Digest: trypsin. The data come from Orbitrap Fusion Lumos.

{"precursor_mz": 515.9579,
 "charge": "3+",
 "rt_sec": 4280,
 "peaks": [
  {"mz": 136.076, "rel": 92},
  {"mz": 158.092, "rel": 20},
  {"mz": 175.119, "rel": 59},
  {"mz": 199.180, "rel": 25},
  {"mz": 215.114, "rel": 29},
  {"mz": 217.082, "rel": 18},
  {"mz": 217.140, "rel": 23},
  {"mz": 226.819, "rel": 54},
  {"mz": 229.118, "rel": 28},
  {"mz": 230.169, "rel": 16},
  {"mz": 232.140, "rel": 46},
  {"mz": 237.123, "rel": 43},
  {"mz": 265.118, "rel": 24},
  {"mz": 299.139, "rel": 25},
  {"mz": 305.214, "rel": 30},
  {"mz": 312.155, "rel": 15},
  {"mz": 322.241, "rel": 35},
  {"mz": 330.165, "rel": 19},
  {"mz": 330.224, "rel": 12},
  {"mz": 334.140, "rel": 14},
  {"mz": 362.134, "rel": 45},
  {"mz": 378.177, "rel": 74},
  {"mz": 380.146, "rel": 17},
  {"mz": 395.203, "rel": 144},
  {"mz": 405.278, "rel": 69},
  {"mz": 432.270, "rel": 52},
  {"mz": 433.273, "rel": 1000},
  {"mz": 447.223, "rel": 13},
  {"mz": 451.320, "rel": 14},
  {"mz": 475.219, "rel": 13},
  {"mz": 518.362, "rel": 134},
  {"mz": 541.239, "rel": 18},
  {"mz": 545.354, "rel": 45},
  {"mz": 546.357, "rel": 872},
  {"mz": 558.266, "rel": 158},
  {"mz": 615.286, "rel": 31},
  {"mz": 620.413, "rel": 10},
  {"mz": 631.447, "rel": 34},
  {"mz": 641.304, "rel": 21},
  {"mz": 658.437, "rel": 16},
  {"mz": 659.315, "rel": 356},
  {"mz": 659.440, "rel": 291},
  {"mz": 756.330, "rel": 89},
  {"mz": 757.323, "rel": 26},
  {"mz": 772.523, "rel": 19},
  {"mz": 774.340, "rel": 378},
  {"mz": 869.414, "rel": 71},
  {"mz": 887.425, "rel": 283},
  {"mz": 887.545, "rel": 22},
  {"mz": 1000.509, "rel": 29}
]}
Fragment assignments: 175.119 -> y1 +R; 232.140 -> y2 +G; 395.203 -> y3 +Y; 558.266 -> y4 +Y; 659.315 -> y5 +T; 330.165 -> y5 2+; 774.340 -> y6 +D; 887.425 -> y7 +L; 1000.509 -> y8 +L; 433.273 -> b1 +(+304.21)-Q; 546.357 -> b2 +I; 659.440 -> b3 +L; 772.523 -> b4 +L; 887.545 -> b5 +D; 158.092 -> y1-NH3; 215.114 -> y2-NH3; 378.177 -> y3-NH3; 541.239 -> y4-NH3; 641.304 -> y5-H2O; 756.330 -> y6-H2O; 869.414 -> y7-H2O; 405.278 -> a1; 518.362 -> a2; 631.447 -> a3; 217.082 -> int(DT); 229.118 -> int(LD); 237.123 -> int(TY-CO); 265.118 -> int(TY); 362.134 -> int(DTY-H2O); 380.146 -> int(DTY); 136.076 -> imm. Y; 305.214 -> whole tag
Interpretation: (+304.21)-QILLDTYYGR
Assignment confidence: very high
Runners-up: nothing close
Mods: a TMTpro tag on the N-terminus
Error: -0.3 ppm
Bonds covered: 9 of 9
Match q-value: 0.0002